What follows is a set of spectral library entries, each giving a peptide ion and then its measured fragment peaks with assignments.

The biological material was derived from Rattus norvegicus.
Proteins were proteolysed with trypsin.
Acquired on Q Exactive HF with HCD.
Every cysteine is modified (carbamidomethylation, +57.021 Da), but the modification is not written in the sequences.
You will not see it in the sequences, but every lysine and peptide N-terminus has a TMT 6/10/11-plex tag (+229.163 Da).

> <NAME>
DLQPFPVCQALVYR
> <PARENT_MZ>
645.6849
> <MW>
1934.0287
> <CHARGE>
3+
M/Z,Abund,label
101.071,9,Imm-Q
110.072,7,
120.081,41,Imm-F
136.076,10,Imm-Y
159.092,9,
169.134,13,int(PV-CO)
175.119,11,y1
197.129,9,int(PV)
216.851,9,
216.874,12,
217.134,27,
230.171,28,whole tag
293.674,11,
345.196,7,b1
357.159,6,int(PVC)
376.276,42,
389.183,8,
447.312,11,
458.282,20,b2
473.330,27,
475.308,15,
489.362,6,
505.320,9,
546.380,7,
558.344,6,a3
576.358,7,
586.340,100,b3
621.375,10,y5
655.328,6,
657.381,13,
658.366,7,
742.348,8,
749.425,7,y6
770.459,10,
802.457,6,
830.461,19,b5
909.463,23,y7
1008.529,7,y8
1061.471,8,
1105.584,60,y9
$$$$
Confidence in the match: 99%

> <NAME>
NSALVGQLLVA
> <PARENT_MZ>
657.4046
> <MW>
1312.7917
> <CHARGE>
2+
M/Z,Abund,label
101.072,8,Imm-Q
110.072,21,
120.081,24,
136.076,8,
138.055,7,
175.119,9,
186.089,15,
204.087,7,
217.529,9,
230.171,54,whole tag
274.093,8,
285.156,9,
296.161,18,
315.260,33,
342.251,11,
343.255,100,
357.721,24,
376.276,25,
386.232,12,
397.170,7,
412.279,6,
455.336,7,
456.339,84,
473.331,10,
502.282,6,b3
506.806,11,
526.374,7,
527.376,65,
545.391,18,
564.297,7,
615.367,38,b4
640.474,6,
651.023,7,
677.383,16,
714.436,23,b5
771.455,7,b6
790.468,8,
870.565,18,
899.515,42,b7
1012.601,14,b8
$$$$
Confidence in the match: 99%